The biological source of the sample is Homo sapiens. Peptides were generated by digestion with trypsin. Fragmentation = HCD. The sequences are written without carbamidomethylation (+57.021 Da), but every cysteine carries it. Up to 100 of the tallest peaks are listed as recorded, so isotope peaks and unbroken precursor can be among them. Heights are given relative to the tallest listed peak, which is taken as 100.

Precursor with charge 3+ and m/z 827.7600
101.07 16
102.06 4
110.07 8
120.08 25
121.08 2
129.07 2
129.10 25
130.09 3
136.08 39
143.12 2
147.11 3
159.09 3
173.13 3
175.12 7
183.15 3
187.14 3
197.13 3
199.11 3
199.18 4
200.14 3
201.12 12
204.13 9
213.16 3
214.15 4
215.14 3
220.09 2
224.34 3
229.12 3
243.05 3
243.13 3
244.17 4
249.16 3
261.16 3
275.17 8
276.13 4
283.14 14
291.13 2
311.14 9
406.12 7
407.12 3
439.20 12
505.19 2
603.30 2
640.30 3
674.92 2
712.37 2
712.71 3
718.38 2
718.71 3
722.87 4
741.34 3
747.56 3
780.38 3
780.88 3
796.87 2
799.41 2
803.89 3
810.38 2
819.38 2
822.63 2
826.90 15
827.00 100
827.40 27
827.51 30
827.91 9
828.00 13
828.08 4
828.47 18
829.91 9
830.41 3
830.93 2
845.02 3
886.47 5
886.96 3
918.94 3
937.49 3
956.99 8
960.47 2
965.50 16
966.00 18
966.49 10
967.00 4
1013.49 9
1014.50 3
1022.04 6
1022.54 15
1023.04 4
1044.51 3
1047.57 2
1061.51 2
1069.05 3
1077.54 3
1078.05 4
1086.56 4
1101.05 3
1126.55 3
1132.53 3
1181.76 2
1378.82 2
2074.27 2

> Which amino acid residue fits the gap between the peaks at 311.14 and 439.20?
The residue mass of glutamine (Q) is 128.06, which matches the gap of 128.06.

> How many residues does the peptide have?
Number of residues: 21.

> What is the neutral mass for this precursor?
2480.258 Da. Working: subtract the proton mass 1.00728 from the m/z, then multiply by 3.

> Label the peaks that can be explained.
ion	m/z
immonium Y	136.08
y1-H2O	129.10
immonium F	120.08
y17++ M+1	966.00
immonium Q	101.07
y17++	965.50
y18++ M+1	1022.54
a2	283.14
b3	439.20
y17++ M+2	966.49
y14++	829.91
b2	311.14
immonium H	110.07
y17-NH3++	956.99
y18++	1022.04
y15++	886.47
y2	244.17
y12++	722.87
y17++ M+3	967.00
y18++ M+2	1023.04
y1	147.11
y14++ M+1	830.41
y1-NH3	130.09
y13++	780.38
y13++ M+1	780.88
immonium F M+1	121.08
y8	1047.57

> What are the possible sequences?
YFQIGTIVDNPADFYHSRIPK
Match probability: 99%

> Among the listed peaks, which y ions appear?
y1, y2, y8, y12, y13, y14, y15, y17 and y18.

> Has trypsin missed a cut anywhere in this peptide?
1 missed: after R18.